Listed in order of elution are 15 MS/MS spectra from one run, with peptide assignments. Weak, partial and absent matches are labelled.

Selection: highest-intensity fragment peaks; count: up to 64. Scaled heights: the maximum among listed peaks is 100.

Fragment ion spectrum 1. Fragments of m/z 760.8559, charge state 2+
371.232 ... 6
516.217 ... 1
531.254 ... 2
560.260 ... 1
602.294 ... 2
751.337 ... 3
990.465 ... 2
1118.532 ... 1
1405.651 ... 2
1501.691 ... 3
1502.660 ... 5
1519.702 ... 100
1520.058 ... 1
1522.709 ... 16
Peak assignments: {"1118.532": "y9", "1405.651": "y11 +TW", "516.217": "b4", "371.232": "y3-H2O", "751.337": "parent-H2O++", "1519.702": "parent"}
Hits:
* NTWNENKDELEK selected as M+1 (confidence 85%)
Calculated mass: 1518.6951 Da; Explained intensity: 77%; Neutral mass: 1519.697 Da (M+1 peak)

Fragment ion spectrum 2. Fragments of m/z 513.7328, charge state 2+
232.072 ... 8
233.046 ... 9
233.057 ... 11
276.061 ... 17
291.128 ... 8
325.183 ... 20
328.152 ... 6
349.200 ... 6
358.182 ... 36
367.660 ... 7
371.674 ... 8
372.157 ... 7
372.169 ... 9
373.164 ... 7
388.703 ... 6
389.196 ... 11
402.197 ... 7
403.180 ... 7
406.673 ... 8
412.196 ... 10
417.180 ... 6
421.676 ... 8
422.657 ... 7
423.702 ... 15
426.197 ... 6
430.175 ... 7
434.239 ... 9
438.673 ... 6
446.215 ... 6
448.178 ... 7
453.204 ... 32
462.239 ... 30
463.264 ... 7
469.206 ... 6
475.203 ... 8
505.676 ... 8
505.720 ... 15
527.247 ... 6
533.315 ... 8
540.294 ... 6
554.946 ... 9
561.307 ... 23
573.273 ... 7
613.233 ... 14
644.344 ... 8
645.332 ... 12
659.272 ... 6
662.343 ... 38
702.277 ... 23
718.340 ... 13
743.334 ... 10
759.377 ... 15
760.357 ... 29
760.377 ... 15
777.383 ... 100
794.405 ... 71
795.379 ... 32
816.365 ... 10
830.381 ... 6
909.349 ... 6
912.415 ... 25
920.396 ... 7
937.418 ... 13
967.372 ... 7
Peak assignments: {"702.277": "y6", "912.415": "y8 +PI", "325.183": "b3 +NPI", "462.239": "b4 +H", "561.307": "b5 +V", "777.383": "b7 +TD", "389.196": "b7++", "937.418": "b8 +C(+57.02)", "469.206": "b8++", "232.072": "y2-H2O", "644.344": "b6-H2O", "645.332": "b6-NH3", "759.377": "b7-H2O", "760.357": "b7-NH3", "533.315": "a5", "453.204": "internal HVTD"}
Hits:
* NPIHVTDC(+57.02)A (confidence 99%)
Calculated mass: 1025.4600 Da; Precursor mass error: -8.7 ppm; Explained intensity: 40%; Neutral mass: 1025.451 Da

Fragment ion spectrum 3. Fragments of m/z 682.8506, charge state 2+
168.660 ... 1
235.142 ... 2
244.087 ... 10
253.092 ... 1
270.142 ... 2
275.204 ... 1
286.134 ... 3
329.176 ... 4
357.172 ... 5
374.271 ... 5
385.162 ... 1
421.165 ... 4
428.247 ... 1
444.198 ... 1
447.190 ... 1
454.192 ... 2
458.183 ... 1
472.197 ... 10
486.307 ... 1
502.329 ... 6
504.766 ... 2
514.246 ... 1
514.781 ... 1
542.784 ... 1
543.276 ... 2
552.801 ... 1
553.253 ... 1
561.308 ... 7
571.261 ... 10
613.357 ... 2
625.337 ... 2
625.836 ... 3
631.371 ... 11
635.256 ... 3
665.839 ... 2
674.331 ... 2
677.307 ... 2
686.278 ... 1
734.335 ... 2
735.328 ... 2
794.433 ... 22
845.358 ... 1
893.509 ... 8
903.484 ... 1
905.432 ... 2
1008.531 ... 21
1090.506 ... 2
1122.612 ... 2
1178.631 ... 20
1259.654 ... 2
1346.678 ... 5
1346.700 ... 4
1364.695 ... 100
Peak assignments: no ion series assigned
Hits: no confident match
Neutral mass: 1363.687 Da

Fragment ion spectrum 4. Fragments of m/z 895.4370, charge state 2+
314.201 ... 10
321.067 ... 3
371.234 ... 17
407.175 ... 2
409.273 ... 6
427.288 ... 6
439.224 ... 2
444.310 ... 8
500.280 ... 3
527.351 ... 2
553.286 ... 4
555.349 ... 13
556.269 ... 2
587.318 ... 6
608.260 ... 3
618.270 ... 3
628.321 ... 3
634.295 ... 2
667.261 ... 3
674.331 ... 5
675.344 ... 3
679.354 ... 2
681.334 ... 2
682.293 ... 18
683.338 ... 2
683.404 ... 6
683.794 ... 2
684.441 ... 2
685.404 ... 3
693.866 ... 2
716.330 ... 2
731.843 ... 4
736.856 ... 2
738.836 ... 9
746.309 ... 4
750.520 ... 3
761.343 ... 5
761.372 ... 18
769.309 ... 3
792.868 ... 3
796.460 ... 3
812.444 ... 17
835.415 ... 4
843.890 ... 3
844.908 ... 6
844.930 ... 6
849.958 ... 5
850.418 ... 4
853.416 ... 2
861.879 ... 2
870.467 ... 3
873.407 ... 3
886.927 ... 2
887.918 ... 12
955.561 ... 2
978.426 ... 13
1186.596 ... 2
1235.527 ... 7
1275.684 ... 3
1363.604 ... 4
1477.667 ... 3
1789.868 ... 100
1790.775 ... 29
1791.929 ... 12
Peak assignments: {"371.234": "y3 +PVR", "500.280": "y4 +E", "587.318": "y5 +S", "674.331": "y6 +S", "761.372": "y7 +S", "978.426": "y9 +GC(+57.02)", "1235.527": "y11 +QQ(+0.98)", "618.270": "y11++", "1363.604": "y12 +Q", "682.293": "y12++", "738.836": "y13++ +I", "314.201": "b3 +SLI", "427.288": "b4 +I", "555.349": "b5 +Q", "683.404": "b6 +Q", "812.444": "b7 +Q(+0.98)", "409.273": "b4-H2O", "527.351": "a5", "886.927": "parent-NH3++", "1789.868": "parent"}
Hits:
* SLIIQQQ(+0.98)GC(+57.02)SSSEPVR (confidence 98%)
Calculated mass: 1788.8676 Da; Precursor mass error: -4.6 ppm; Explained intensity: 59%; Neutral mass: 1788.859 Da

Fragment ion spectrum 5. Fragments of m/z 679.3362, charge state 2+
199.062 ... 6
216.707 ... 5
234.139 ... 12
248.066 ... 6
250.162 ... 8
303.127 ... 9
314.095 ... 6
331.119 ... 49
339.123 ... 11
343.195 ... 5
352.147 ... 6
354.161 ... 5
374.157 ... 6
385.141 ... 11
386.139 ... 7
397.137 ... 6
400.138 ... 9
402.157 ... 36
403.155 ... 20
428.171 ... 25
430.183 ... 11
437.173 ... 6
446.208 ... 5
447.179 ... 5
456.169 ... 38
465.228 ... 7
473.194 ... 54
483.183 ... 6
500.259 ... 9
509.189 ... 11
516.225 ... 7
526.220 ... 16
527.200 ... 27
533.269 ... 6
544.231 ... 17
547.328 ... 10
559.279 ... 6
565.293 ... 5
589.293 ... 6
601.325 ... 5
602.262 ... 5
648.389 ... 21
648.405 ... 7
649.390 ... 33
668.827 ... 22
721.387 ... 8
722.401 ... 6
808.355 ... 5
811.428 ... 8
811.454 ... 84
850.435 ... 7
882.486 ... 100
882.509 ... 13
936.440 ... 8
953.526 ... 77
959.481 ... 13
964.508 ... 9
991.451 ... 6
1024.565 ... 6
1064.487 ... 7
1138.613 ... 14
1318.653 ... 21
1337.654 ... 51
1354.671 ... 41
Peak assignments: {"721.387": "y6", "850.435": "y7 +E", "936.440": "b9", "1064.487": "b10 +Q"}
Hits:
* AADLHELADQFK (confidence 55%)
Neutral mass: 1356.658 Da

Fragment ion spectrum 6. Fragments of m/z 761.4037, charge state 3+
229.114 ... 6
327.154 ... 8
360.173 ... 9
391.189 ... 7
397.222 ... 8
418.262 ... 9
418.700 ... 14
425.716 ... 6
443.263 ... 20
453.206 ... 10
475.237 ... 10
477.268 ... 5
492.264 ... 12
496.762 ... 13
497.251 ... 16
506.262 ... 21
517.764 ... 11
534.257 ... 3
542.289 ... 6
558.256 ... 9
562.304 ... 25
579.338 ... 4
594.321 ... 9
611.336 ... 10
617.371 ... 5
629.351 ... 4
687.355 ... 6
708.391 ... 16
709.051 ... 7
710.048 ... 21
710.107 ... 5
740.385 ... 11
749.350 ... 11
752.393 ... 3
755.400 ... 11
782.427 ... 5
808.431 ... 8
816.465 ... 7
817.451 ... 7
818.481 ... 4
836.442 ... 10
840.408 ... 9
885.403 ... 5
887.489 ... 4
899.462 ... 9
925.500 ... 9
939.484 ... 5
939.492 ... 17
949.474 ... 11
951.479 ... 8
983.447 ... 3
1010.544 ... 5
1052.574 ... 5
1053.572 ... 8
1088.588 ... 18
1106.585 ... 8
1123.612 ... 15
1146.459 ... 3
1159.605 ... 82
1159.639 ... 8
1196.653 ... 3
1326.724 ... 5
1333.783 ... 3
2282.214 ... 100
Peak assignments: {"749.350": "y6", "418.700": "y7++ +S", "949.474": "y8 +L", "475.237": "y8++", "1159.605": "y10 +PL", "740.385": "b6", "939.492": "b8 +QA", "1010.544": "b9 +A", "1123.612": "b10 +L", "562.304": "b10++", "1326.724": "y12-NH3", "1053.572": "y19-H2O++", "594.321": "b5-H2O", "425.716": "b7-H2O++", "496.762": "b9-H2O++", "497.251": "b9-NH3++", "1106.585": "b10-NH3", "755.400": "parent-H2O+++", "2282.214": "parent"}
Hits:
* (+57.02)-TPDKLQQAALPLLSNAEC(+57.02)KK (confidence 30%)
Neutral mass: 2281.189 Da

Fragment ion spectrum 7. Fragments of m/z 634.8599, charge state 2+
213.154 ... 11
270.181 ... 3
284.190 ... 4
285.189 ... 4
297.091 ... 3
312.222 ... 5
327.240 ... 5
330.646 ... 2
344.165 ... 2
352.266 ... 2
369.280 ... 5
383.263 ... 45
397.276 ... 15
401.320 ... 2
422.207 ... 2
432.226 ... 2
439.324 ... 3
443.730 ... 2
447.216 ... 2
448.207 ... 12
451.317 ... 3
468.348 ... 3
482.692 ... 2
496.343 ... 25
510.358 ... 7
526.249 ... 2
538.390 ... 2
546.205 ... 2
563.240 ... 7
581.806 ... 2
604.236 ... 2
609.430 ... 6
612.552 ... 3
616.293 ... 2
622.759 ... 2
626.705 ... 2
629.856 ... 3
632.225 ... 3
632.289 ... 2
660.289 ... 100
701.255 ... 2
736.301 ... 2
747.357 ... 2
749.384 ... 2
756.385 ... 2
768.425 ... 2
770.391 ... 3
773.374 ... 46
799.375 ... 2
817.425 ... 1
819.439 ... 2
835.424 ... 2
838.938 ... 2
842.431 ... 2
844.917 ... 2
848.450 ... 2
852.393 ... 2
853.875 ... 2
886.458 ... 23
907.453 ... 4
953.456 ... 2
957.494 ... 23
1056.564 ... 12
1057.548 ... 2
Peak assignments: no ion series assigned
Hits: none found
Neutral mass: 1267.705 Da

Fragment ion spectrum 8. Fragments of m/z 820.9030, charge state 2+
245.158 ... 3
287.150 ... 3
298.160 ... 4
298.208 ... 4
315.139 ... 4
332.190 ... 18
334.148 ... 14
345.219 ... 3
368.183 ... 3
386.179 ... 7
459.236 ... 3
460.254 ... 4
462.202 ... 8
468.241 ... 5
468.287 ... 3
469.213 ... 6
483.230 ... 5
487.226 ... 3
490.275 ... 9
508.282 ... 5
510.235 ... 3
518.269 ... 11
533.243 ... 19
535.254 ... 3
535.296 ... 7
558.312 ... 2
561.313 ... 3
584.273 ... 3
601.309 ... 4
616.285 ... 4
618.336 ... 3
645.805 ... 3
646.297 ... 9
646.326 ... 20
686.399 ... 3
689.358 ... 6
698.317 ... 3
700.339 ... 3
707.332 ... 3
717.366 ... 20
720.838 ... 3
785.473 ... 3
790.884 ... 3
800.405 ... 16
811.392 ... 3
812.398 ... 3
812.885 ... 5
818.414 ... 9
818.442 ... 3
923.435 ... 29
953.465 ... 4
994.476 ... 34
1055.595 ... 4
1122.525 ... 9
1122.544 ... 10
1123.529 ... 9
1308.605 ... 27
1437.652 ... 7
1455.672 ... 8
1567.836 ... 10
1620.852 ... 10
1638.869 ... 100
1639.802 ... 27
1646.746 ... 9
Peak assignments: {"535.296": "y4", "923.435": "y7 +MEQ", "1122.525": "y10 +AAG", "1308.605": "y11 +W", "1455.672": "y12 +F", "332.190": "b3 +AIF", "518.269": "b4 +W", "717.366": "b7 +AAG", "646.326": "y5-NH3", "645.805": "y11-H2O++", "646.297": "y11-NH3++", "1437.652": "y12-H2O", "811.392": "parent-H2O++", "1639.802": "parent", "386.179": "internal WAAG", "1123.529": "y10 13C"}
Hits:
* AIFWAAGMEQEMKK selected as M+1 (confidence 50%)
Neutral mass: 1639.791 Da (M+1 peak)

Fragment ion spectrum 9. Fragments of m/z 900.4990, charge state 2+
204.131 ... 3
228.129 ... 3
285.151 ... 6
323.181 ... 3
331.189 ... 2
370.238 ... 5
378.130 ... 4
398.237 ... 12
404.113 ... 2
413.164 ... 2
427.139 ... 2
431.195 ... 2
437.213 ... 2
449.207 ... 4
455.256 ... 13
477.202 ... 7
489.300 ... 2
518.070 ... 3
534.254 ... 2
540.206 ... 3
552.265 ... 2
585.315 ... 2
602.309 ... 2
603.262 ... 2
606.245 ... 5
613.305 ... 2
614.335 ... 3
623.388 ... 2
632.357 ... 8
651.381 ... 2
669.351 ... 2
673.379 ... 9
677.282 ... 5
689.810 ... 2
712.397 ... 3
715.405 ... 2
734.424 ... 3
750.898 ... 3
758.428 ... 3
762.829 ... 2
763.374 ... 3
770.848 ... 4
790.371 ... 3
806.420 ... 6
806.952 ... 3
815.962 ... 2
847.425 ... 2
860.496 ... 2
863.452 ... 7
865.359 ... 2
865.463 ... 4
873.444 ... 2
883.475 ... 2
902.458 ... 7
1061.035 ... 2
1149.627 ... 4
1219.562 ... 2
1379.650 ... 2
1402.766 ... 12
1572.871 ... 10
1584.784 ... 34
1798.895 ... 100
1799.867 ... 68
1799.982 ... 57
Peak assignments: {"1149.627": "y12", "673.379": "y14++ +PV", "1402.766": "y15 +G", "758.428": "y16++ +I", "1572.871": "y17 +G", "285.151": "b3 +(+57.02)-IGG", "398.237": "b4 +I", "455.256": "b5 +G", "651.381": "b7 +PV", "806.952": "y18-NH3++", "734.424": "b8-H2O", "623.388": "a7"}
Hits:
* (+57.02)-IGGIGPVTGAAAIYGQAVK (confidence 40%)
Neutral mass: 1798.983 Da

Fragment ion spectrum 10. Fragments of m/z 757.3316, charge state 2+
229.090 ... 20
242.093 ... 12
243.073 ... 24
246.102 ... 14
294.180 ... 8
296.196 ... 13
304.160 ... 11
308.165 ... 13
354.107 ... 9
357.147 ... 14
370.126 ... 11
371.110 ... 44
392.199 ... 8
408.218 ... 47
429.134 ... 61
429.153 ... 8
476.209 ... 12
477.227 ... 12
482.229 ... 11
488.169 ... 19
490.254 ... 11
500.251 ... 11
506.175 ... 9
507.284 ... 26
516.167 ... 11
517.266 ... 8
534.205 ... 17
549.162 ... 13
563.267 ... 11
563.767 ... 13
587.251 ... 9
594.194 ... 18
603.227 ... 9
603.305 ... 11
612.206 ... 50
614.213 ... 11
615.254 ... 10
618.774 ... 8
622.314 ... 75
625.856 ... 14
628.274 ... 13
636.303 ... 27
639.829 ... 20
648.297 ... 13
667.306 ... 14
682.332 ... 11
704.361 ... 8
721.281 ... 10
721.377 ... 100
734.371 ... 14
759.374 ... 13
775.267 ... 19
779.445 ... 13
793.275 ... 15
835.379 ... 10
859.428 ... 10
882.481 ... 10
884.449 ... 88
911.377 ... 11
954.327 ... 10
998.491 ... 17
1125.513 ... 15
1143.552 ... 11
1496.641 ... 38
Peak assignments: {"294.180": "y2 +FK", "408.218": "y3 +N", "507.284": "y4 +V", "622.314": "y5 +D", "721.377": "y6 +V", "884.449": "y7 +Y", "998.491": "y8 +N", "636.303": "y11++ +EGS", "243.073": "b2 +C(+39.99)V", "429.134": "b4 +EG", "516.167": "b5 +S", "793.275": "b7 +NY", "490.254": "y4-NH3", "704.361": "y6-NH3", "1125.513": "y10-NH3", "563.267": "y10-NH3++", "354.107": "b3-H2O", "612.206": "b6-H2O", "775.267": "b7-H2O", "476.209": "internal DVNF", "477.227": "internal YVDV", "563.767": "y10-NH3++ 13C"}
Hits:
* C(+39.99)VEGSNYVDVNFK (confidence 70%)
Neutral mass: 1512.649 Da

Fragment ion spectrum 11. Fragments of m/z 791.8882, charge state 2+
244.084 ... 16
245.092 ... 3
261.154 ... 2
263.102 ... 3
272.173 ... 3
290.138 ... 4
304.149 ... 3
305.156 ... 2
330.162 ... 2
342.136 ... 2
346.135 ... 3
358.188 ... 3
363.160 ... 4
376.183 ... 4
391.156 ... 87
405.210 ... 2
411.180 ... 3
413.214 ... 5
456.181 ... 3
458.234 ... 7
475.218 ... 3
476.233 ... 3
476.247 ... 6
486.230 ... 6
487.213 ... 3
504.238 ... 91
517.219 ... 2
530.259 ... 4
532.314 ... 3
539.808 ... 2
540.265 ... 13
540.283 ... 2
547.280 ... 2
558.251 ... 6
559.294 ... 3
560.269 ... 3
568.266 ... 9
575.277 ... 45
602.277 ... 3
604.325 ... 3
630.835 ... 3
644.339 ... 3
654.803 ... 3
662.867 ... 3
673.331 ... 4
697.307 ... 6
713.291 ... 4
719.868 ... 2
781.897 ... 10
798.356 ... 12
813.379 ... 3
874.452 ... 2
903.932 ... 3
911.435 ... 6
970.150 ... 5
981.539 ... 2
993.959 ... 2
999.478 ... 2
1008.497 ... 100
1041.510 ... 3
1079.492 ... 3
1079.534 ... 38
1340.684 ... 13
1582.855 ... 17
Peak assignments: {"405.210": "y3 +TER", "568.266": "y4 +Y", "697.307": "y5 +E", "798.356": "y6 +T", "911.435": "y7 +L", "1008.497": "y8 +P", "1079.534": "y9 +A", "540.265": "y9++", "391.156": "b3 +(+57.02)-ADF", "504.238": "b4 +L", "575.277": "b5 +A", "486.230": "b4-H2O", "363.160": "a3", "476.247": "a4", "547.280": "a5", "263.102": "internal DF", "376.183": "internal DFL"}
Hits:
* (+57.02)-ADFLAPLTEYTER (confidence 65%)
* AD(+57.02)FLAPLTEYTER (confidence 5%)
These differ only in where the modification sits.
Neutral mass: 1581.762 Da

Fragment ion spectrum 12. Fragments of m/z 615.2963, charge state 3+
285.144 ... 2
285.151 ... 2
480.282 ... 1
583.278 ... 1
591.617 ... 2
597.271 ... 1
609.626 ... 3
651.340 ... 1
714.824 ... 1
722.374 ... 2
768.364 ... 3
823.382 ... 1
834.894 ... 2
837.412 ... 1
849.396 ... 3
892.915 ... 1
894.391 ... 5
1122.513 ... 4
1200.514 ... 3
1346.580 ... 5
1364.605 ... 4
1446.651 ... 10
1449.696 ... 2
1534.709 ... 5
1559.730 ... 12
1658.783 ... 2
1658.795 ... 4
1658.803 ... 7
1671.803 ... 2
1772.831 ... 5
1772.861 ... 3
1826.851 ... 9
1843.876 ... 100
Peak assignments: {"480.282": "y4", "651.340": "y6 +GN", "722.374": "y7 +A", "837.412": "y8 +D", "1200.514": "y11 +PD(+37.95)L", "1446.651": "y13 +VF", "1559.730": "y14 +L", "1658.803": "y15 +V", "1772.861": "y16 +N", "591.617": "y16+++", "285.151": "b3 +ANV", "894.391": "b8", "1122.513": "b10 +LD", "1364.605": "b13 +AGN", "1534.709": "b15 +IG", "714.824": "y13-H2O++", "1346.580": "b13-H2O", "609.626": "parent-NH3+++", "1843.876": "parent"}
Hits:
* ANVLVFPDLDAGNIGYK, carrying a calcium ion in place of two protons (+37.947 Da) at an undetermined site (confidence 90%)
Neutral mass: 1842.867 Da

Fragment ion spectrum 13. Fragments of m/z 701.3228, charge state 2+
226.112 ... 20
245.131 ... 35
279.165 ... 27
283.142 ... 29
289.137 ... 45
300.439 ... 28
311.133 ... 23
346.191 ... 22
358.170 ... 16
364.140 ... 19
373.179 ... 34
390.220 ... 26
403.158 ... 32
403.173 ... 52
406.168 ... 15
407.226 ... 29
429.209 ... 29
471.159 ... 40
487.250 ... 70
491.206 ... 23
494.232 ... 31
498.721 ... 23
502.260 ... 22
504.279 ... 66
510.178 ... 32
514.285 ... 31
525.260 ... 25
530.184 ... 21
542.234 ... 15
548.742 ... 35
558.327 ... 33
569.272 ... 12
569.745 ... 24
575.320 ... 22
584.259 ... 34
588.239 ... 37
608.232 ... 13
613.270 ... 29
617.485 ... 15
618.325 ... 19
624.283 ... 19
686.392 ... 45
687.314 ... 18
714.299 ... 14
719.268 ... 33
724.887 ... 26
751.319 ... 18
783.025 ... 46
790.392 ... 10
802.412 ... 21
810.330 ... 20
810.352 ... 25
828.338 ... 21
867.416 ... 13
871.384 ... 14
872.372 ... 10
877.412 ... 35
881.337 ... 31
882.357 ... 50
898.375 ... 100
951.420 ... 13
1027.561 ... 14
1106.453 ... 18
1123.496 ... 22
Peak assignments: {"279.165": "y2 +FL", "407.226": "y3 +Q", "504.279": "y4 +P", "575.320": "y5 +A", "584.259": "b4", "898.375": "b7 +ENA", "1123.496": "b9 +PQ", "487.250": "y4-NH3", "881.337": "b7-NH3", "1106.453": "b9-NH3", "283.142": "a2"}
Hits:
* YFC(+57.02)LENAPQFL (confidence 99%)
Calculated mass: 1400.6435 Da; Precursor mass error: -8.9 ppm; Explained intensity: 25%; Neutral mass: 1400.631 Da

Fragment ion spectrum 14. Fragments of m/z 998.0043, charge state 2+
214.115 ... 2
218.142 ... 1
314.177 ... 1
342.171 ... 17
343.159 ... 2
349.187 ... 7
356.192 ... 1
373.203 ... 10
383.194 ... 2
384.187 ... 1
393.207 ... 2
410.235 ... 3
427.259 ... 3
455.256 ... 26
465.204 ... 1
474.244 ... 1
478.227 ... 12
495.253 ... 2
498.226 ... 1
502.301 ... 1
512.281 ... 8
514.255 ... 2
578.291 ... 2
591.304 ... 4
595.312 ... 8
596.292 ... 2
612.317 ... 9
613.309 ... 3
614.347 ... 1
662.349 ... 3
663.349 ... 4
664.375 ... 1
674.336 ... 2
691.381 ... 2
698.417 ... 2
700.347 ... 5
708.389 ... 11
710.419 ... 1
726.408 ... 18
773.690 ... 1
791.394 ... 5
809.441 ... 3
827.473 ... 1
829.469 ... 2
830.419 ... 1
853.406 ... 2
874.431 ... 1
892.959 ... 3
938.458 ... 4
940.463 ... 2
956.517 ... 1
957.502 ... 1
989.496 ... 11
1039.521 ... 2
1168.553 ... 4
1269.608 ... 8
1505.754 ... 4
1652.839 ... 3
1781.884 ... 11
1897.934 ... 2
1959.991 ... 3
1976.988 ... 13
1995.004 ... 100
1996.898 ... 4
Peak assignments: no ion series assigned
Hits: none found
Neutral mass: 1993.994 Da

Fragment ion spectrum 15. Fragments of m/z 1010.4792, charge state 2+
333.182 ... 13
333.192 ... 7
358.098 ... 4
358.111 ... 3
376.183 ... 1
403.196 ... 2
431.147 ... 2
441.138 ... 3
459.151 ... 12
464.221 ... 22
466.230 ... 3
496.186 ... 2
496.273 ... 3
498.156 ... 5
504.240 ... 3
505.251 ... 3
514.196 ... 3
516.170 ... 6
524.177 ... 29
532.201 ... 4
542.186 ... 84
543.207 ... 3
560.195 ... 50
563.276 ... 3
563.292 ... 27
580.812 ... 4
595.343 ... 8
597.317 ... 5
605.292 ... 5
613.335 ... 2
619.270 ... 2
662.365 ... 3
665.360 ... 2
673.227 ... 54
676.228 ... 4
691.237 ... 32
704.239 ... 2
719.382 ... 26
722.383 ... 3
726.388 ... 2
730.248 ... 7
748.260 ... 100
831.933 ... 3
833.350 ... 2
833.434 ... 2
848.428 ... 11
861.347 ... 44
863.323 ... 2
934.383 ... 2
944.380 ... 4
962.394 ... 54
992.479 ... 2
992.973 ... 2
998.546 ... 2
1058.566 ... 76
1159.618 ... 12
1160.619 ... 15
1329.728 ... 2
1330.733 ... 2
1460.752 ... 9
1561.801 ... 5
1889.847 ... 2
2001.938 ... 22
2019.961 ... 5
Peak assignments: {"333.192": "y3 +GTR", "464.221": "y4 +M", "563.292": "y5 +V", "662.365": "y6 +V", "719.382": "y7 +G", "848.428": "y8 +E", "1058.566": "y10 +PL", "1159.618": "y11 +T", "1329.728": "y13 +GL", "665.360": "y13++", "1460.752": "y14 +M", "1561.801": "y15 +T", "831.933": "y16++ +T", "358.111": "b3 +C(+39.99)VD", "459.151": "b4 +T", "560.195": "b5 +T", "691.237": "b6 +M", "748.260": "b7 +G", "861.347": "b8 +L", "962.394": "b9 +T", "722.383": "y14-NH3++", "441.138": "b4-H2O", "542.186": "b5-H2O", "673.227": "b6-H2O", "730.248": "b7-H2O", "944.380": "b9-H2O", "833.350": "a8", "2019.961": "parent", "496.273": "internal PLEGV", "595.343": "internal PLEGVV", "1160.619": "y11 13C", "1330.733": "y13 13C"}
Hits:
* C(+39.99)VDTTMGLTPLEGVVMGTR (confidence 70%)
Neutral mass: 2018.944 Da

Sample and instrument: Digestion of the proteins employed trypsin.